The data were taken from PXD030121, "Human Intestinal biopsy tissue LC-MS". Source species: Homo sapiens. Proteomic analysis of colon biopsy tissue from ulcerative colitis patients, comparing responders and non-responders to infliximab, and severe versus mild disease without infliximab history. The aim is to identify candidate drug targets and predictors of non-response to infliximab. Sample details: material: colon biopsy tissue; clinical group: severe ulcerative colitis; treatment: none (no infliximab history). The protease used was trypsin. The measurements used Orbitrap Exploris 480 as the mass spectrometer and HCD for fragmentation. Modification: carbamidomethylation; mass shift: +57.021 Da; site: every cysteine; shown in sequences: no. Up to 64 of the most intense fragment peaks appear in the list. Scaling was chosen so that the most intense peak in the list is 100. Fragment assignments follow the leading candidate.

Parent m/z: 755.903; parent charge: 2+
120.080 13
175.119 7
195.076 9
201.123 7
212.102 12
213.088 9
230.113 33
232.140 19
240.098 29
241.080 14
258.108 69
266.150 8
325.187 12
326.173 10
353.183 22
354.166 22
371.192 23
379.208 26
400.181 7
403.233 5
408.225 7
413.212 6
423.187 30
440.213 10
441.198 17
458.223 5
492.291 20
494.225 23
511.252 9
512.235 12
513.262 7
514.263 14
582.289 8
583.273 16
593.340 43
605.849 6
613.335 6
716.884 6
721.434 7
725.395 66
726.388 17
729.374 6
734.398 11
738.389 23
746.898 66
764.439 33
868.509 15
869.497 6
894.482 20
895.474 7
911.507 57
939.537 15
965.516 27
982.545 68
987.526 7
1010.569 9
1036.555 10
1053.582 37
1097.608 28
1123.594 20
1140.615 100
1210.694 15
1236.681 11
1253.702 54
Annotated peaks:
175.119: y1+ +R
232.140: y2+ +G
379.208: y3+ +F
492.291: y4+ +L
593.340: y5+ +T
764.439: y6+ +K[Carbamyl]
911.507: y7+ +F
982.545: y8+ +A
1053.582: y9+ +A
1140.615: y10+ +S
1253.702: y11+ +I
258.108: b2+ +QE
371.192: b3+ +I
458.223: b4+ +S
894.482: y7-NH3+
965.516: y8-NH3+
1036.555: y9-NH3+
1123.594: y10-NH3+
1236.681: y11-NH3+
240.098: b2-H2O+
241.080: b2-NH3+
353.183: b3-H2O+
354.166: b3-NH3+
440.213: b4-H2O+
441.198: b4-NH3+
511.252: b5-H2O+
512.235: b5-NH3+
582.289: b6-H2O+
583.273: b6-NH3+
230.113: a2+
746.898: precursor-H2O++
201.123: int IS
120.080: imm F
Potential peptides:
1. QEISAAFK[Carbamyl]TLFGR 0.90
Modified residues: carbamylation on K8
Molecular formula: C68H107N19O20
Calculated mass: 1509.7940 Da
Explained intensity: 69%
Backbone bonds with an ion: 11 of 12